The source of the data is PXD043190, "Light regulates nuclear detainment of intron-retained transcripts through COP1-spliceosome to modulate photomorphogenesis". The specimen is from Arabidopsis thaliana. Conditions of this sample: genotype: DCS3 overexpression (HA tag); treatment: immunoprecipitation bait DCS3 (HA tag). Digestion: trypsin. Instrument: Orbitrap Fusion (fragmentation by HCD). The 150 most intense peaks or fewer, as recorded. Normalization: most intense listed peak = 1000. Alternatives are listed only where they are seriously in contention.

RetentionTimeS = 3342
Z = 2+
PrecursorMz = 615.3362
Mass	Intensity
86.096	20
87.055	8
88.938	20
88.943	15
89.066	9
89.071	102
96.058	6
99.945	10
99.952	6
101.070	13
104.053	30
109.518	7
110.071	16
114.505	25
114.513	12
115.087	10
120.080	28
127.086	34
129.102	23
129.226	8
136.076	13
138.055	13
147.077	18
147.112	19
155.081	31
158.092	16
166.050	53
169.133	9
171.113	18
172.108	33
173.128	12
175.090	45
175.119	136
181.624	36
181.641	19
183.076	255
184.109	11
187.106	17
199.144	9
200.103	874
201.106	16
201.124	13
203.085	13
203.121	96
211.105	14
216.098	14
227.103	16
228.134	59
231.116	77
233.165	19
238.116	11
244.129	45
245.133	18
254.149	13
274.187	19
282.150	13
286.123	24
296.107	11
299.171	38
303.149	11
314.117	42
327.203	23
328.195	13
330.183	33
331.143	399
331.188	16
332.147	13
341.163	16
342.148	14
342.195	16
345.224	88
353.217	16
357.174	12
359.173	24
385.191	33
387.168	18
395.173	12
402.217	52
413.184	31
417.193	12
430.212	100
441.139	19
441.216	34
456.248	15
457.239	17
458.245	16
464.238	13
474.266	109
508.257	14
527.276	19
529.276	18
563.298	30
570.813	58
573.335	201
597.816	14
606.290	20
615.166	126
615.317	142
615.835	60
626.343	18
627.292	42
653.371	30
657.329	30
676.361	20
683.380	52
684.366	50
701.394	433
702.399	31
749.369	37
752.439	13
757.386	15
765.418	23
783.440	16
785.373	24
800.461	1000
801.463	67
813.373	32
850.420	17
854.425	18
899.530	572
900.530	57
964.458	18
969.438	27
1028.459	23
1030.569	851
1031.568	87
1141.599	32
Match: AQMVVQVEAVR (near certain, 99%)
PTMs: none; Monoisotopic mass: 1228.6598 Da; Precursor error: -1.6 ppm; Bonds covered: 9 of 10; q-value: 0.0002; Precursor neutral mass: 1228.658 Da; Order taken from the database: A1-Q2
Ion assignments:
y(1) 175.12
y(2) 274.19
y(3) 345.22
y(4) 474.27
y(5) 573.34
y(6) 701.39
y(7) 800.46
y(8) 899.53
y(9) 1030.57
b(2) 200.10
b(3) 331.14
b(4) 430.21
b(5) 529.28
y(1)-NH3 158.09
y(3)-NH3 328.20
y(4)-NH3 457.24
y(6)-H2O 683.38
y(6)-NH3 684.37
y(6)-H2O^2 342.20
y(7)-NH3 783.44
y(10)-NH3 1141.60
y(10)-H2O^2 570.81
b(2)-NH3 183.08
b(3)-NH3 314.12
b(4)-NH3 413.18
a(2) 172.11
a(3) 303.15
a(4) 402.22
internal AV 171.11
internal VV 199.14
internal MV-CO 203.12
internal VQ 228.13
internal MV 231.12
internal VVQ 327.20
internal MVV 330.18
internal QVE 357.17
internal QMV 359.17
internal VQVE 456.25
internal QMVV 458.25
imm Q 101.07
imm M 104.05
b(2) 13C 201.11
internal MVV 13C 331.19
b(3) 13C 332.15
y(6) 13C 702.40
y(7) 13C 801.46
y(8) 13C 900.53
y(9) 13C 1031.57